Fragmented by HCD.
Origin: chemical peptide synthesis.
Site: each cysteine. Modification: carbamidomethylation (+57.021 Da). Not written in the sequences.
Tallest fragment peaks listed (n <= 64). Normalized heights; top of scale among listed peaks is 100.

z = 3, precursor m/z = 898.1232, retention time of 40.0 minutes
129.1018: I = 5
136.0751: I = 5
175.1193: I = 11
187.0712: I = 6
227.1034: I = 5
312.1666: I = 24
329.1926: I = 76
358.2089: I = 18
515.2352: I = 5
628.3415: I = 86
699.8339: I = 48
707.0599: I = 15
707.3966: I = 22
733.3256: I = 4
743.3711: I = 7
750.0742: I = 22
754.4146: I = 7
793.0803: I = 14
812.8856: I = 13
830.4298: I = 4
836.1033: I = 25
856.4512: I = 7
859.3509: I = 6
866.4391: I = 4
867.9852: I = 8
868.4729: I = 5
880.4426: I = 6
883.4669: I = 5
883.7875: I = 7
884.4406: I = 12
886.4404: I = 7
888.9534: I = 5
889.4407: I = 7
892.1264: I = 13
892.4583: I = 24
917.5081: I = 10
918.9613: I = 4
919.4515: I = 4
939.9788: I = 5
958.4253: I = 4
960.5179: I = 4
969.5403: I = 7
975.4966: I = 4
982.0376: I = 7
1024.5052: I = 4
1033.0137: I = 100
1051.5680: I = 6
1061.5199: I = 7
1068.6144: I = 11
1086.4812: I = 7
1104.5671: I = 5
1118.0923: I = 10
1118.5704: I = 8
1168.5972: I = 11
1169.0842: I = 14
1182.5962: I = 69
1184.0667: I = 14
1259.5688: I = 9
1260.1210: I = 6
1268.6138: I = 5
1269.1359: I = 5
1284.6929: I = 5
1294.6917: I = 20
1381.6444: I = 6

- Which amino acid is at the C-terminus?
  Arginine [R].

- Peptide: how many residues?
  24 residues long.

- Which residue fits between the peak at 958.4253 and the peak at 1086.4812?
  The gap equals 128.0559 and corresponds to glutamine (Q), which has a residue mass of 128.0586.

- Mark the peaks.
  175.1193,y1
329.1926,y3
628.3415,y6
743.3711,y7
856.4512,y8
969.5403,y9
1068.6144,y10
1294.6917,y12
754.4146,y14++
867.9852,y16++
917.5081,y17++
982.0376,y18++
836.1033,y22+++
187.0712,b2
859.3509,b7
958.4253,b8
1086.4812,b9
699.8339,b12++
812.8856,b14++
918.9613,b16++
975.4966,b17++
1033.0137,b18++
1061.5199,b19++
1182.5962,b21++
312.1666,y3-NH3
1051.5680,y10-NH3
1381.6444,b12-NH3
1024.5052,b18-NH3++
892.1264,p-H2O+++
892.4583,p-NH3+++
227.1034,internal PE

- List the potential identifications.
  GEEEEREVQVGRPEVLLDGLEPGR 99%